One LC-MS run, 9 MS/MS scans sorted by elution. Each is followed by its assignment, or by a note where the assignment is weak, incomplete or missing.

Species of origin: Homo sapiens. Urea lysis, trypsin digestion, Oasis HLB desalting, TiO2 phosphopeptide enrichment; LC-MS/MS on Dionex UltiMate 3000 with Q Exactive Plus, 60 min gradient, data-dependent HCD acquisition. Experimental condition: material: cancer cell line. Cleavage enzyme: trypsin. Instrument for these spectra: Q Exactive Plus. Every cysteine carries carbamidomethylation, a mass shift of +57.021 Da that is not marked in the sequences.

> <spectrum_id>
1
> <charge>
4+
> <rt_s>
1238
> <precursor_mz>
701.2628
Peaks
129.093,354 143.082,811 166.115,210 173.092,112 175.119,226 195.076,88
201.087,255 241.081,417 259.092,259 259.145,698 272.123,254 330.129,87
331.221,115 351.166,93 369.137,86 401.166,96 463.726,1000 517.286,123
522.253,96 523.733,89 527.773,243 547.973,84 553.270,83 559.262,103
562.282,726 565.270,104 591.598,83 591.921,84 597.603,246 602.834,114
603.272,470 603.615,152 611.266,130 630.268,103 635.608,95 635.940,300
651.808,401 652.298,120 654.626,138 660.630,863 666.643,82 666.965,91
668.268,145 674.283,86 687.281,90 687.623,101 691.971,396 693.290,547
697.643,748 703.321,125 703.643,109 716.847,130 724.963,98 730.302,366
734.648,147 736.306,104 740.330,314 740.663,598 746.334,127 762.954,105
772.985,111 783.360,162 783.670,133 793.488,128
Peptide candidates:
* AAEEQGDDQDS(ph)EKS(ph)KPAGS(ph)DGERR (low)
Peak annotations:
143.082	b2+
166.115	y2++
175.119	y1+
259.145	y4++
272.123	b3+
330.129	internal AEE
331.221	y2+
351.166	y6-H3PO4++
401.166	b4+
463.726	y9-H3PO4++
517.286	y4+
527.773	y10-H3PO4++
611.266	y11-H3PO4++

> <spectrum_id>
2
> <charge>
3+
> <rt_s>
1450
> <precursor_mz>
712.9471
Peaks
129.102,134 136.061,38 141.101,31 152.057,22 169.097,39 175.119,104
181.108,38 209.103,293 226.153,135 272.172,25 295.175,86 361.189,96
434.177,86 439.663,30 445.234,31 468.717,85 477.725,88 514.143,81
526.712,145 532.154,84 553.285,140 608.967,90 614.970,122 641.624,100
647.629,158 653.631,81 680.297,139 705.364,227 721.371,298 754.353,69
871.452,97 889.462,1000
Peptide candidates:
* HAS(ph)SS(ph)PES(ph)PKPAPAPGSHR (low)
* HASS(ph)S(ph)PES(ph)PKPAPAPGSHR (very low)
* HAS(ph)S(ph)SPES(ph)PKPAPAPGSHR (very low)
Protein match: Serine/arginine repetitive matrix protein 2 (SRRM2, Q9UQ35)
Protein's organism: Homo sapiens
Peak annotations (first sequence):
141.101	internal PA-CO
169.097	internal PA
175.119	y1+
181.108	a2+
209.103	b2+
226.153	internal PK
361.189	y7++
445.234	y9++
532.154	b5-H3PO4+
553.285	y5+
705.364	y14-H3PO4++
721.371	y7+
754.353	y14++
871.452	y9-H2O+
889.462	y9+

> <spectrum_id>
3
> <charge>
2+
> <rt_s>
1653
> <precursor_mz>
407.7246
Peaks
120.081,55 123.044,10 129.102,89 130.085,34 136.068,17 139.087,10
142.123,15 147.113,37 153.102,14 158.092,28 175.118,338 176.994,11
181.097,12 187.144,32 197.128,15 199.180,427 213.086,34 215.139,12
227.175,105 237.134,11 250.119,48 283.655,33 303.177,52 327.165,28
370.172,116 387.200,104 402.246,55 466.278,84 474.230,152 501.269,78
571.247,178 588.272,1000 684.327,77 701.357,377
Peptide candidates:
* ILNSPDR (medium)
* LLNSPDR (very low)
Peak annotations (first sequence):
158.092	y1-NH3+
175.118	y1+
199.180	a2+
213.086	internal PD
227.175	b2+
370.172	y3-NH3+
387.200	y3+
474.230	y4+
571.247	y5-NH3+
588.272	y5+
684.327	y6-NH3+
701.357	y6+

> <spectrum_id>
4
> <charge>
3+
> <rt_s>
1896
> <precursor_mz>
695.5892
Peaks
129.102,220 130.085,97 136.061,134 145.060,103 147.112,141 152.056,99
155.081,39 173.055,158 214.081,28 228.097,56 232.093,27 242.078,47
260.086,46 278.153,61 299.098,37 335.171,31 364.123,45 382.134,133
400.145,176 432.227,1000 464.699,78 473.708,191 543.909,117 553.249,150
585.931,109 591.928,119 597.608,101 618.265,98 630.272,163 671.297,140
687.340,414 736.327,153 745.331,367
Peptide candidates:
* DGSGT(ph)PSRHSLS(ph)GSS(ph)PGMK (very low)
* DGSGT(ph)PSRHS(ph)LSGSS(ph)PGMK (very low)
* DGSGT(ph)PS(ph)RHSLSGSS(ph)PGMK (very low)
* DGSGT(ph)PSRHSLSGS(ph)S(ph)PGMK (very low)
Peak annotations (first sequence):
129.102	y1-H2O+
130.085	y1-NH3+
145.060	a2+
147.112	y1+
155.081	internal PG
173.055	b2+
232.093	a3+
242.078	b3-H2O+
260.086	b3+
278.153	y2+
299.098	b4-H2O+
335.171	y3+
400.145	b5-H3PO4+
432.227	y4+
745.331	y14-H3PO4++

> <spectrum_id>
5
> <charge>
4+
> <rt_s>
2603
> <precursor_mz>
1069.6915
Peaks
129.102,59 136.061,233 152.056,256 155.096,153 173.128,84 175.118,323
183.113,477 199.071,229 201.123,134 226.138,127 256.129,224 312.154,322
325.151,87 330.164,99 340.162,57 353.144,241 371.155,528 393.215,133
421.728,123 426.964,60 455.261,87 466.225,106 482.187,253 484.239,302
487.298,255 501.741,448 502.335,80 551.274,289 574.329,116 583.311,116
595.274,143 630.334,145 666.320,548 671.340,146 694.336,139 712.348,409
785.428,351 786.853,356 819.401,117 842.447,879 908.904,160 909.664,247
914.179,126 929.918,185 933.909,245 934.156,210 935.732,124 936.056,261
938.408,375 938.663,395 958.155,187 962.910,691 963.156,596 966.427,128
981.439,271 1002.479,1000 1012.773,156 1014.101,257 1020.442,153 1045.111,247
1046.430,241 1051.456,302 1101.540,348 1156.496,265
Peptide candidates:
* LSEPGTDLVEPS(ph)PKHT(ph)PNTSDNEGS(ph)DTEVCGPNSPSKR (very low)
* LSEPGTDLVEPS(ph)PKHTPNTS(ph)DNEGS(ph)DTEVCGPNSPSKR (very low)
* LSEPGT(ph)DLVEPS(ph)PKHTPNTSDNEGS(ph)DTEVCGPNSPSKR (very low)
* LSEPGTDLVEPS(ph)PKHTPNT(ph)SDNEGS(ph)DTEVCGPNSPSKR (very low)
Peak annotations (first sequence):
173.128	a2+
175.118	y1+
183.113	b2-H2O+
201.123	b2+
256.129	internal PGT
312.154	b3-H2O+
330.164	b3+
371.155	internal SEPG
393.215	y7++
421.728	y8++
466.225	b5-H2O+
484.239	b5+
487.298	y4+
501.741	y9++
551.274	y10++
574.329	y5+
583.311	internal PGTDLV
666.320	y12++
671.340	y6-NH3+
785.428	y7+
786.853	y15-H3PO4++
842.447	y8+
981.439	b18-H3PO4++
1002.479	y9+
1101.540	y10+

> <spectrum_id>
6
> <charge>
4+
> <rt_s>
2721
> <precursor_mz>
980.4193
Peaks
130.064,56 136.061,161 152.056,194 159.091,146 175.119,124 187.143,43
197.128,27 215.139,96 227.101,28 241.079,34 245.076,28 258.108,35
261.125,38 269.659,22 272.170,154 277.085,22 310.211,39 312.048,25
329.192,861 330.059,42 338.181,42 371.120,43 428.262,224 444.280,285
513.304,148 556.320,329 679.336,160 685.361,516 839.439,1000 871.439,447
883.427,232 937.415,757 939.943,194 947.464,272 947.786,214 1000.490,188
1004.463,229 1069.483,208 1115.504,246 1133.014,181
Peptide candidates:
* LTIS(ph)N(deam)GPKNHSVNEEEQEEQGEGSEDEWEQVGPR (low)
* LTIS(ph)NGPKNHSVN(deam)EEEQEEQGEGSEDEWEQVGPR (very low)
* LTIS(ph)NGPKN(deam)HSVNEEEQEEQGEGSEDEWEQVGPR (very low)
Peak annotations (first sequence):
159.091	Imm-W
175.119	y1+
187.143	a2+
197.128	b2-H2O+
215.139	b2+
245.076	internal ED
258.108	internal EQ
272.170	y2+
310.211	b3-H2O+
329.192	y3+
428.262	y4+
556.320	y5+
685.361	y6+
871.439	y7+
1000.490	y8+
1115.504	y9+

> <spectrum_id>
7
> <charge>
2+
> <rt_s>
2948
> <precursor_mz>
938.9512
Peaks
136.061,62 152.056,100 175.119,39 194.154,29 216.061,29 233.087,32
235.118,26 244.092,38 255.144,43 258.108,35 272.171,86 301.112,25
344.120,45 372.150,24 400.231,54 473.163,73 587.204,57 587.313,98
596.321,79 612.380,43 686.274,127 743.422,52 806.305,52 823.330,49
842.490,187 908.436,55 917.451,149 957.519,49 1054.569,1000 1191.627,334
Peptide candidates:
* (carb)-GDQENVHPDVMLVQPR (fairly high)
Modified residues: carbamylation on the N-terminus
Chemical formula: C78H125N25O27S
Protein match: Importin subunit beta-1 (KPNB1, Q14974)
Protein's organism: Homo sapiens
Peak annotations:
175.119	y1+
216.061	b2+
235.118	internal HP
244.092	internal DQ
255.144	y2-NH3+
258.108	internal QE
272.171	y2+
344.120	b3+
372.150	internal QEN
400.231	y3+
473.163	b4+
587.204	b5+
587.313	y10-H2O++
596.321	y10++
612.380	y5+
686.274	b6+
743.422	y6+
806.305	b7-NH3+
823.330	b7+
842.490	y7+
957.519	y8+
1054.569	y9+
1191.627	y10+

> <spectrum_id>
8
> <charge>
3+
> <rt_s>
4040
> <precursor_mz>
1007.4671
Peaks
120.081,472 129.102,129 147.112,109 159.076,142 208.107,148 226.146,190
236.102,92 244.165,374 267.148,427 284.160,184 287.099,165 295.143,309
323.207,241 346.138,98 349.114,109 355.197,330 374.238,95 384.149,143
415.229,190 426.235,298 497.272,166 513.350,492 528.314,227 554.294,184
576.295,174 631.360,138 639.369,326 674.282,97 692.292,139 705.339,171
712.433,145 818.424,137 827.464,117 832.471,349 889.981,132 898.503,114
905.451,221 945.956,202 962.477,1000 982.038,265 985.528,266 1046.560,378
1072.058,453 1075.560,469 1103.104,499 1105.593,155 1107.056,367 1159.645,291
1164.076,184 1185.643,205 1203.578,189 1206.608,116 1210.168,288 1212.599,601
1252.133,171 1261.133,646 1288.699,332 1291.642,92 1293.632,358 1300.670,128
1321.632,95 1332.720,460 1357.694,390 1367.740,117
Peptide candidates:
* TGSSSPPGGPPKPGSQLDS(ph)MLGSLQ(deam)SDLNK (low)
Peak annotations:
129.102	y1-H2O+
147.112	y1+
159.076	b2+
374.238	y3+
576.295	y5+
705.339	y6+
818.424	y7+
905.451	y8+
962.477	y9+
1075.560	y10+
1206.608	y11+
1252.133	y25-H3PO4++

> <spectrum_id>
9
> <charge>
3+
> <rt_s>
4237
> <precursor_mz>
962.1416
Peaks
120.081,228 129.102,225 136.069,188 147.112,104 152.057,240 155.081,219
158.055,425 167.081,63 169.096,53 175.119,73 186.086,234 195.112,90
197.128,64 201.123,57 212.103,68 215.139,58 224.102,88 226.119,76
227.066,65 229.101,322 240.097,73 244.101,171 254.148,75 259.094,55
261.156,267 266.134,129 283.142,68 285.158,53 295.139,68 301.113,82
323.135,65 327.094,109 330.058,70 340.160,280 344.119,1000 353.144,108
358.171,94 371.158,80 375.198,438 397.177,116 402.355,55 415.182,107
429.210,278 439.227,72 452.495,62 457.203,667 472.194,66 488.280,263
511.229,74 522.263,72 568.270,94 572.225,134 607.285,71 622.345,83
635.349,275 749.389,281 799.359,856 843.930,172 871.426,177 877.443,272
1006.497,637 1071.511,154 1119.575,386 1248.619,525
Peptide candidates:
* (carb)-NADIDQVASLAGPGGQVEIEQNFLNNK (fairly high)
Modified residues: carbamylation on the N-terminus
Chemical formula: C122H194N36O45
Protein match: Trimethylguanosine synthase (TGS1, Q96RS0)
Protein's organism: Homo sapiens
Peak annotations:
120.081	Imm-F
129.102	y1-H2O+
147.112	y1+
155.081	internal GP
158.055	b1+
186.086	internal GQ
201.123	internal SL
212.103	internal GPG
226.119	internal AGP
261.156	y2+
283.142	internal AGPG
327.094	b3-NH3+
340.160	internal PGGQ
344.119	b3+
358.171	y3-NH3+
375.198	y3+
415.182	internal ADID
429.210	a4+
439.227	y7++
457.203	b4+
488.280	y4+
568.270	internal PGGQVE
572.225	b5+
635.349	y5+
749.389	y6+
799.359	b7+
843.930	y15++
877.443	y7+
1006.497	y8+
1119.575	y9+
1248.619	y10+